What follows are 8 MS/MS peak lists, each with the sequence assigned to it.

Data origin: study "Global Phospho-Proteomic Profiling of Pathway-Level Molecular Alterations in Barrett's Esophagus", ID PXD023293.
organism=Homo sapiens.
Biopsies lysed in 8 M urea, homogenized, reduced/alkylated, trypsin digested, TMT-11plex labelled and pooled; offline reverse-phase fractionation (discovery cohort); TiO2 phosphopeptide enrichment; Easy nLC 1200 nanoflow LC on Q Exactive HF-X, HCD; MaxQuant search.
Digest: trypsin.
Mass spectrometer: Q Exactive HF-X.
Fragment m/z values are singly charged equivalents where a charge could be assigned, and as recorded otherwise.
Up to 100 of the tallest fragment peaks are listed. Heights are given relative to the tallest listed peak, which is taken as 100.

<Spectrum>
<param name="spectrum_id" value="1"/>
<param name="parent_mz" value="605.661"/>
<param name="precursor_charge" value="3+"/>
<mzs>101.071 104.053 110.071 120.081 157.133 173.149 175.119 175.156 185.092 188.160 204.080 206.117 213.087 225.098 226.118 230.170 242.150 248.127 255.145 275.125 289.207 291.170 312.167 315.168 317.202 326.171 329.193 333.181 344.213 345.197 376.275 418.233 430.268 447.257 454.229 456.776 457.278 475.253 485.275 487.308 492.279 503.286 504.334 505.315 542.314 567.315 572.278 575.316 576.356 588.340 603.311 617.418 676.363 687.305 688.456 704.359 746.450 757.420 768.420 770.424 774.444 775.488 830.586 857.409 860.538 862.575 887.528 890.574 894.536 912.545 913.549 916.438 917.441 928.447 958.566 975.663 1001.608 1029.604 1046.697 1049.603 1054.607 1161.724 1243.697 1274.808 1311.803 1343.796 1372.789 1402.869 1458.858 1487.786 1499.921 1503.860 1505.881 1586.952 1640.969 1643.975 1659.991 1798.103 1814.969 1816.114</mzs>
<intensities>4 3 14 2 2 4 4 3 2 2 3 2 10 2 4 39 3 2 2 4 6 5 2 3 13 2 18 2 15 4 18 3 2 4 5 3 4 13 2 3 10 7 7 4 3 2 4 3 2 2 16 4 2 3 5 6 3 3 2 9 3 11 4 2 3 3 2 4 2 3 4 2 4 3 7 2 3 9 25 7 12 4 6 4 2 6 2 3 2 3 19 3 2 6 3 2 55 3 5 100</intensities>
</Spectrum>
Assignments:
m/z 101.071: Q immonium
m/z 120.081: F immonium
m/z 175.119: y1+
m/z 230.170: intact tag
m/z 255.145: y2-NH3+
m/z 312.167: y3-NH3+
m/z 329.193: y3+
m/z 344.213: b4++
m/z 572.278: y5+
m/z 687.305: y6+
m/z 746.450: a5+
m/z 757.420: b5-NH3+
m/z 774.444: b5+
m/z 857.409: y8+
m/z 887.528: b6+
m/z 928.447: y9+
m/z 958.566: b7+
m/z 1001.608: a8+
m/z 1029.604: b8+
m/z 1243.697: b10+
m/z 1814.969: precursor+
Best candidate: [TMT6plex]-RFPGSLAAVDQDGPR, very likely, 90%
Calculated mass: 1813.9638 Da
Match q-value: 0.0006
Source protein: Uridine diphosphate glucose pyrophosphatase NUDT14 (NUDT14, O95848)

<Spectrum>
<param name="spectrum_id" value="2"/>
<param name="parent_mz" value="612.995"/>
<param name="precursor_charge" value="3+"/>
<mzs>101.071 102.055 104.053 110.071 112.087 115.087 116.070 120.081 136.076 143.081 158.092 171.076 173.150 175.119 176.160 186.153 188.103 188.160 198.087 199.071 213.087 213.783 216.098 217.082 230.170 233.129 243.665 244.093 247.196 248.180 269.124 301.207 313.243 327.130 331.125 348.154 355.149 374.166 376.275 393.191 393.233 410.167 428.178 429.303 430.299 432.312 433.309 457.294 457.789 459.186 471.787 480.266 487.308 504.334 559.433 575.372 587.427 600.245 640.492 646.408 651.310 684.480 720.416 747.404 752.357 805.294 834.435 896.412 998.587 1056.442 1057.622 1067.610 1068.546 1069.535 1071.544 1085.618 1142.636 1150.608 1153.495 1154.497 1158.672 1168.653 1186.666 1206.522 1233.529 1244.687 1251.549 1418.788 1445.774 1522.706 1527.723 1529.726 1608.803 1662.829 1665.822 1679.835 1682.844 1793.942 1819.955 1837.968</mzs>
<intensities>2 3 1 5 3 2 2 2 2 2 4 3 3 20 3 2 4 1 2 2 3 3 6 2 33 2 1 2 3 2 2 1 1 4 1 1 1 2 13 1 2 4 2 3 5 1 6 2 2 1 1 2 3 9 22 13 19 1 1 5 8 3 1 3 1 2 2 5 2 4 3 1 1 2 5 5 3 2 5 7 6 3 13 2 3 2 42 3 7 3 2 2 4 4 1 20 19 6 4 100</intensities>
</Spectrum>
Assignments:
m/z 102.055: E immonium
m/z 112.087: R-NH3 immonium
m/z 136.076: Y immonium
m/z 158.092: y1-NH3+
m/z 175.119: y1+
m/z 230.170: intact tag
m/z 348.154: int(PYS)
m/z 374.166: y3-NH3+
m/z 559.433: a1+
m/z 587.427: b1+
m/z 600.245: int(PPC[Carbamidomethyl]GST)
m/z 651.310: y5+
m/z 684.480: b2+
m/z 752.357: y6+
m/z 896.412: y8+
m/z 998.587: b5+
m/z 1056.442: y9+
m/z 1057.622: a6+
m/z 1067.610: b6-H2O+
m/z 1085.618: b6+
m/z 1153.495: y10+
m/z 1154.497: y10+ M+1
m/z 1158.672: a7+
m/z 1168.653: b7-H2O+
m/z 1186.666: b7+
m/z 1233.529: y11-NH3+
Best candidate: [TMT6plex]-K[TMT6plex]PPC[Carbamidomethyl]GSTPYSER, near certain, 99%
Calculated mass: 1835.9606 Da
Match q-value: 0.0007
Source protein: Zinc finger protein 185 (ZNF185, O15231)

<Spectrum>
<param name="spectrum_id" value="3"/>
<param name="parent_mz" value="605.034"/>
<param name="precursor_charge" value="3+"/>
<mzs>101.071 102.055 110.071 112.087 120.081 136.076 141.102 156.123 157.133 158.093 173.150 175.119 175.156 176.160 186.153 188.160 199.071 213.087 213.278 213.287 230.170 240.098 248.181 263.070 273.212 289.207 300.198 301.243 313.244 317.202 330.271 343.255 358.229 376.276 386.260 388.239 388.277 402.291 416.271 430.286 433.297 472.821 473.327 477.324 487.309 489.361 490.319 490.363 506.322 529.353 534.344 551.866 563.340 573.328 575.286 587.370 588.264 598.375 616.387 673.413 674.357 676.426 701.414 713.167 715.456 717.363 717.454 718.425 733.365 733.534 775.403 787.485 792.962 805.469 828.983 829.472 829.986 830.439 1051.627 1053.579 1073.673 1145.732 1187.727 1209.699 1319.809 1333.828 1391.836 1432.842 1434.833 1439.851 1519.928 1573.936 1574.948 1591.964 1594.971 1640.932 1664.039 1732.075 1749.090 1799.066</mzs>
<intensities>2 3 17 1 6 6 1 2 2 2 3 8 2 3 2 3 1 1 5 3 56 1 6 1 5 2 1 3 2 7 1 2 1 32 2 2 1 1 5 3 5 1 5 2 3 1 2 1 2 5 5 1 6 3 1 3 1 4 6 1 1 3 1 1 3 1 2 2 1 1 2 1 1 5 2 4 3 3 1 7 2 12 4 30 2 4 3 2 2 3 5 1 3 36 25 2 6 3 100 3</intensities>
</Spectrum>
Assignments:
m/z 101.071: Q immonium
m/z 102.055: E immonium
m/z 120.081: F immonium
m/z 230.170: intact tag
m/z 289.207: a1+
m/z 317.202: b1+
m/z 376.276: y1+
m/z 388.277: a2+
m/z 416.271: b2+
m/z 563.340: b3+
m/z 676.426: b4+
m/z 733.534: y2+
m/z 805.469: b5+
m/z 1073.673: y5-CH4SO+
m/z 1333.828: y7-CH4SO+
Best candidate: [TMT6plex]-SVFLEQM[Oxidation]K[TMT6plex]K[TMT6plex], very likely, 90%
Calculated mass: 1812.0788 Da
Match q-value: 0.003
Source protein: eIF5-mimic protein 2 (BZW1, Q7L1Q6)

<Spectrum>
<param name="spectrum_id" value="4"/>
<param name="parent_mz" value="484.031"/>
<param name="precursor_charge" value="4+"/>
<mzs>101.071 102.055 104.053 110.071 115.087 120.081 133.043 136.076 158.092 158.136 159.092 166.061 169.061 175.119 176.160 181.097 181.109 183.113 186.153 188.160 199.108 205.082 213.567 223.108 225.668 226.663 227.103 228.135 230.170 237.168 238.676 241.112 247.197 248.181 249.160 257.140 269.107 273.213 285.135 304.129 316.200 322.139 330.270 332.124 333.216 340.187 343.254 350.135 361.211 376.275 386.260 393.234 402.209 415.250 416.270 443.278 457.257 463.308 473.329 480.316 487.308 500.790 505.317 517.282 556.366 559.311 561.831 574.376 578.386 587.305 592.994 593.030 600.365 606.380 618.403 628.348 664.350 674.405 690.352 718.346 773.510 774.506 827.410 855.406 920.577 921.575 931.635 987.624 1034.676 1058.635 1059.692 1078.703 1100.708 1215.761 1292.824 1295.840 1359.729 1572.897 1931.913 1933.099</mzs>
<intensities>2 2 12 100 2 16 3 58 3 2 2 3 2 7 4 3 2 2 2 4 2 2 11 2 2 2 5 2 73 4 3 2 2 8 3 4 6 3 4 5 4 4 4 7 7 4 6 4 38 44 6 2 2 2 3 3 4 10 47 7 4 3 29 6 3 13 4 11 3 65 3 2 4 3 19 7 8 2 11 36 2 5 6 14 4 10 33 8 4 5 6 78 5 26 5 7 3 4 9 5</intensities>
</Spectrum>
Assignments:
m/z 102.055: E immonium
m/z 104.053: M immonium
m/z 110.071: H immonium
m/z 120.081: F immonium
m/z 181.097: int(TP-H2O)
m/z 199.108: int(TP)
m/z 227.103: int(PE)
m/z 230.170: intact tag
m/z 237.168: y2++
m/z 241.112: int(MH-CO)
m/z 257.140: int(HF-CO)
m/z 269.107: int(MH)
m/z 285.135: int(HF)
m/z 333.216: a1+
m/z 361.211: b1+
m/z 376.275: y1+
m/z 473.329: y2+
m/z 556.366: y3-H2O+
m/z 559.311: a3+
m/z 574.376: y3+
m/z 587.305: b3+
m/z 606.380: int(FK[TMT6plex]T)
m/z 690.352: a4+
m/z 718.346: b4+
m/z 827.410: a5+
m/z 855.406: b5+
m/z 931.635: y4+
m/z 1078.703: y5+
m/z 1215.761: y6+
m/z 1359.729: b7+
m/z 1572.897: y9+
m/z 1933.099: precursor+
Best candidate: [TMT6plex]-MPEMHFK[TMT6plex]TPK[TMT6plex], near certain, 99%
Calculated mass: 1932.0934 Da
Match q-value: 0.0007
Source protein: Neuroblast differentiation-associated protein AHNAK (AHNAK, Q09666)

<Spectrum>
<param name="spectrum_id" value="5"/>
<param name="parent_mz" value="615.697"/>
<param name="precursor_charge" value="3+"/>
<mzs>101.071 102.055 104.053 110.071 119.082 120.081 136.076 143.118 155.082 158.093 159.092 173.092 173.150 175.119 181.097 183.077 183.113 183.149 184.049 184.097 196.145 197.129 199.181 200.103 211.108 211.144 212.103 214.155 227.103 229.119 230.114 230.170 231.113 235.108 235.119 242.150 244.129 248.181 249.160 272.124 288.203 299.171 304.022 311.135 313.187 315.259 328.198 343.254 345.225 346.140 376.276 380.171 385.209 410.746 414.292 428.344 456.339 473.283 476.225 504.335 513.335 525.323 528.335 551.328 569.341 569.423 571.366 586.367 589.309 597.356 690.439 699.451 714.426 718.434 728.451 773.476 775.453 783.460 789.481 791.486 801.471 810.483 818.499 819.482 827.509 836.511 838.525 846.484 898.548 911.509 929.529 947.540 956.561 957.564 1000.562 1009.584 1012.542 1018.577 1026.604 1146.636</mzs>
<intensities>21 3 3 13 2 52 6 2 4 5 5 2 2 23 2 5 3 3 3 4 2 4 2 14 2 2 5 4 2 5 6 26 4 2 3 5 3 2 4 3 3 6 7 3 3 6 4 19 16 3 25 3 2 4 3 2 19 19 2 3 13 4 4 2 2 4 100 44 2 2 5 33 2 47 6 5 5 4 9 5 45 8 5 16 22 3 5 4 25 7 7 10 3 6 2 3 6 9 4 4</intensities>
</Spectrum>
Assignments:
m/z 101.071: Q immonium
m/z 120.081: F immonium
m/z 158.093: y1-NH3+
m/z 175.119: y1+
m/z 200.103: int(QA)
m/z 212.103: int(TQ-H2O)
m/z 214.155: int(QI-CO)
m/z 229.119: int(LD)
m/z 230.114: int(TQ)
m/z 230.170: intact tag
m/z 242.150: int(QI)
m/z 288.203: y2+
m/z 299.171: int(LQG)
m/z 313.187: int(AQI)
m/z 315.259: a1+
m/z 328.198: y3-NH3+
m/z 343.254: b1+
m/z 345.225: y3+
m/z 428.344: a2+
m/z 456.339: b2+
m/z 473.283: y4+
m/z 569.341: y5-NH3+
m/z 571.366: b3+
m/z 586.367: y5+
m/z 690.439: a4+
m/z 699.451: y6+
m/z 718.434: b4+
m/z 791.486: a5+
m/z 801.471: b5-H2O+
m/z 810.483: y7-NH3+
m/z 819.482: b5+
m/z 827.509: y7+
m/z 898.548: y8+
m/z 929.529: b6-H2O+
m/z 947.540: b6+
m/z 1000.562: b7-H2O+
m/z 1009.584: y9-NH3+
m/z 1018.577: b7+
m/z 1026.604: y9+
m/z 1146.636: b8+
Best candidate: [TMT6plex]-LLDFTQAQILQGLR, near certain, 99%
Calculated mass: 1844.0723 Da
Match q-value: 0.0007
Source protein: NBAS subunit of NRZ tethering complex (NBAS, A2RRP1)

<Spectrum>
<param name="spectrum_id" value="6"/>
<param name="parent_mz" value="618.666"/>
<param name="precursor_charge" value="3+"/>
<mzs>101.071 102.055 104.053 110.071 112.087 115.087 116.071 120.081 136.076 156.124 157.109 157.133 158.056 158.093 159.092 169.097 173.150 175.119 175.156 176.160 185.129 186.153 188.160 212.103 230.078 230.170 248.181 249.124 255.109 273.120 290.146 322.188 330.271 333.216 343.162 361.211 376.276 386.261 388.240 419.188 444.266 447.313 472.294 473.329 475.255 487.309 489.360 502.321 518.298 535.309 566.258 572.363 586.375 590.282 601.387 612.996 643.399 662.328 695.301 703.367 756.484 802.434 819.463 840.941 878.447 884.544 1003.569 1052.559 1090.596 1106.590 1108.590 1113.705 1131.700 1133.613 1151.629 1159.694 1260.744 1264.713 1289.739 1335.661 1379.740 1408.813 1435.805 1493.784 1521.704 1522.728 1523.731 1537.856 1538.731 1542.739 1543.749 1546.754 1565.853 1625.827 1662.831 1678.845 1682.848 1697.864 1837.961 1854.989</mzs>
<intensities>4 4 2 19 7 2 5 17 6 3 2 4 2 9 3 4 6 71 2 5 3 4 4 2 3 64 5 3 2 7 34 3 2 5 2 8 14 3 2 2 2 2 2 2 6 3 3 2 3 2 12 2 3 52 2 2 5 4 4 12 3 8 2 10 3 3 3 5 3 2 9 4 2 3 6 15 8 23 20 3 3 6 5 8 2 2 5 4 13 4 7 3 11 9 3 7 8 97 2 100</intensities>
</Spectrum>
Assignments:
m/z 102.055: E immonium
m/z 104.053: M immonium
m/z 112.087: R-NH3 immonium
m/z 120.081: F immonium
m/z 157.109: y1-H2O+
m/z 158.093: y1-NH3+
m/z 175.119: y1+
m/z 230.170: intact tag
m/z 273.120: y2-NH3+
m/z 290.146: y2+
m/z 333.216: a1+
m/z 343.162: int(NDI)
m/z 361.211: b1+
m/z 419.188: y3+
m/z 475.255: b2+
m/z 566.258: y4+
m/z 586.375: int(VK[TMT6plex]E)
m/z 590.282: b3+
m/z 612.996: precursor-NH3+++
m/z 695.301: y5+
m/z 703.367: b4+
m/z 802.434: b5+
m/z 1052.559: y6+
m/z 1131.700: a6+
m/z 1133.613: y7-H2O+
m/z 1151.629: y7+
m/z 1159.694: b6+
m/z 1264.713: y8+
m/z 1379.740: y9+
m/z 1435.805: b8+
m/z 1493.784: y10+
Best candidate: [TMT6plex]-MNDIVK[TMT6plex]EFEDR, near certain, 99%
Calculated mass: 1852.9759 Da
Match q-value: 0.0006
Source protein: Arginine--tRNA ligase, cytoplasmic (RARS1, P54136)

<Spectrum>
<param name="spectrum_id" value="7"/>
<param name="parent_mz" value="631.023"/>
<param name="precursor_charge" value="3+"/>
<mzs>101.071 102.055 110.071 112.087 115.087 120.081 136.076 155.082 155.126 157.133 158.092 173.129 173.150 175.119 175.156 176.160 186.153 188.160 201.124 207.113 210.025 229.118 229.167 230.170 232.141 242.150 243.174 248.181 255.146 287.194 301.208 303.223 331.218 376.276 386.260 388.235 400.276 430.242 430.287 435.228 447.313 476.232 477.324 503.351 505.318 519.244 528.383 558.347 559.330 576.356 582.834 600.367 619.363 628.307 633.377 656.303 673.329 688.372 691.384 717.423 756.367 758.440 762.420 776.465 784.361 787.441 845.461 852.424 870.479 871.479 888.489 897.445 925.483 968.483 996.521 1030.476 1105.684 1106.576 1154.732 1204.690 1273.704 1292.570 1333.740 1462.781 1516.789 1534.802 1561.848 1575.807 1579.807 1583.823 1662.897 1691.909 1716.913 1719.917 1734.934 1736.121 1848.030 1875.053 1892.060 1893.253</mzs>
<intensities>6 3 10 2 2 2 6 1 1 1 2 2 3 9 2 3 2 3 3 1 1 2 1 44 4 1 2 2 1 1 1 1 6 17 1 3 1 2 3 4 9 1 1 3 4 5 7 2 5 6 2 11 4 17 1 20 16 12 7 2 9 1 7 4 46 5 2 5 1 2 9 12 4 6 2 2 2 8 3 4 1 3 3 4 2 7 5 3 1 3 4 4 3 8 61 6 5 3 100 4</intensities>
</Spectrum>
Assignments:
m/z 102.055: E immonium
m/z 112.087: R-NH3 immonium
m/z 230.170: intact tag
m/z 303.223: a1+
m/z 331.218: b1+
m/z 376.276: y1+
m/z 388.235: y4++
m/z 430.287: b2+
m/z 505.318: y2+
m/z 559.330: b3+
m/z 619.363: y3+
m/z 688.372: b4+
m/z 758.440: y4-NH3+
m/z 787.441: b5+
m/z 870.479: b6-H2O+
m/z 888.489: b6+
Best candidate: [TMT6plex]-TVEEVTVERNEK[TMT6plex], very likely, 90%
Calculated mass: 1890.0464 Da
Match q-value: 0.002
Source protein: Tight junction protein 1 (TJP1, Q07157)

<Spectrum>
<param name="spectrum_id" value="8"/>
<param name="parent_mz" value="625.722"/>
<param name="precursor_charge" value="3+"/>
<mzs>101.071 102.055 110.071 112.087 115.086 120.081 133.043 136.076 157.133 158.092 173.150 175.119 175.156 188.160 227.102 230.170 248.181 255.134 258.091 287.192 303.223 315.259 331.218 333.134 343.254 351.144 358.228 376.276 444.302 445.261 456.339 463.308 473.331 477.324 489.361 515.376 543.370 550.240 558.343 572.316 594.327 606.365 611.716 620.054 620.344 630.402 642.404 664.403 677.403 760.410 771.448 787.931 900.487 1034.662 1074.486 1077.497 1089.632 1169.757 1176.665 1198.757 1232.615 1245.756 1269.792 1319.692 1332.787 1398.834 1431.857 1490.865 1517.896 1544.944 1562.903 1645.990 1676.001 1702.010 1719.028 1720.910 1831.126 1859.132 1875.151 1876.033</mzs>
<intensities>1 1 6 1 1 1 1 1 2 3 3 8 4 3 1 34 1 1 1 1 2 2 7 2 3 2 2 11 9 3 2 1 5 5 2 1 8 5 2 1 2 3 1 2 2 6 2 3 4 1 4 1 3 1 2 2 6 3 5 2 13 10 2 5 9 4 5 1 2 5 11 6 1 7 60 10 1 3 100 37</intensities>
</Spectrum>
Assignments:
m/z 102.055: E immonium
m/z 230.170: intact tag
m/z 303.223: a1+
m/z 331.218: b1+
m/z 376.276: y1+
m/z 444.302: b2+
m/z 477.324: y2+
m/z 515.376: a3+
m/z 543.370: b3+
m/z 606.365: y3+
m/z 630.402: b4+
m/z 677.403: y4+
m/z 1034.662: y5+
m/z 1198.757: b7+
m/z 1245.756: y7+
m/z 1269.792: b8+
m/z 1332.787: y8+
m/z 1398.834: b9+
m/z 1431.857: y9+
m/z 1544.944: y10+
m/z 1875.151: precursor+
Best candidate: [TMT6plex]-TLVSPNK[TMT6plex]AETK[TMT6plex], near certain, 99%
Calculated mass: 1874.1445 Da
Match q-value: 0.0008
Source protein: Breast carcinoma-amplified sequence 1 (BCAS1, O75363)